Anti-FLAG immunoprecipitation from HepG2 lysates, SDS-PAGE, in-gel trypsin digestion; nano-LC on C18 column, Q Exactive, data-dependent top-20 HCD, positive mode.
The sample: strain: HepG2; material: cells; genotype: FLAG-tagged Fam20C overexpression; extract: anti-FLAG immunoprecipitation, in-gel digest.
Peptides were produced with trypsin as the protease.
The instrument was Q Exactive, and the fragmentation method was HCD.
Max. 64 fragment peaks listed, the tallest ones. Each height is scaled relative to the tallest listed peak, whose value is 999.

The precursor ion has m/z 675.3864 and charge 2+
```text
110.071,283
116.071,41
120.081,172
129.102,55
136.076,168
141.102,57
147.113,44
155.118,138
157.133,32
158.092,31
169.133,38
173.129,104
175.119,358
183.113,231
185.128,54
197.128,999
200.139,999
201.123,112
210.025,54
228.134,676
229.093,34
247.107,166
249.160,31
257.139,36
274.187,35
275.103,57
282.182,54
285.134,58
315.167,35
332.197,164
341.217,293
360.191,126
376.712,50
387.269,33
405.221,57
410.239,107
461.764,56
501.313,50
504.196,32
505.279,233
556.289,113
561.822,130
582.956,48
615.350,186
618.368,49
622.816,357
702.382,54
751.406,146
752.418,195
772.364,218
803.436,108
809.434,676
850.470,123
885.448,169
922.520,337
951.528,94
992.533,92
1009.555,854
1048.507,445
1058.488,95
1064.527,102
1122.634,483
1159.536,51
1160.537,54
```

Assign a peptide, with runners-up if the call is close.
NLLSLGHNNIVR (0.99)

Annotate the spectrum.
Imm-H 110.071 | y1-NH3 158.092 | internal-LS-CO 173.129 | y1 175.119 | internal-LS-H2O 183.113 | a2 200.139 | internal-LS 201.123 | b2 228.134 | internal-NN 229.093 | y2 274.187 | b3 341.217 | y6 2+ 376.712 | y3 387.269 | y7 2+ 405.221 | b4-H2O 410.239 | y8 2+ 461.764 | y4 501.313 | y9 2+ 505.279 | y10 2+ 561.822 | y5 615.350 | y11 2+ 618.368 | y6 752.418 | y7 809.434 | y8 922.520 | y9-NH3 992.533 | y9 1009.555 | y10 1122.634

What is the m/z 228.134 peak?
Identity of m/z 228.134: b2 - the first 2 residues (NL), charge 1+.

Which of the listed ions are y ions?
y1, y2, y3, y4, y5, y6, y7, y8, y9, y10 and y11.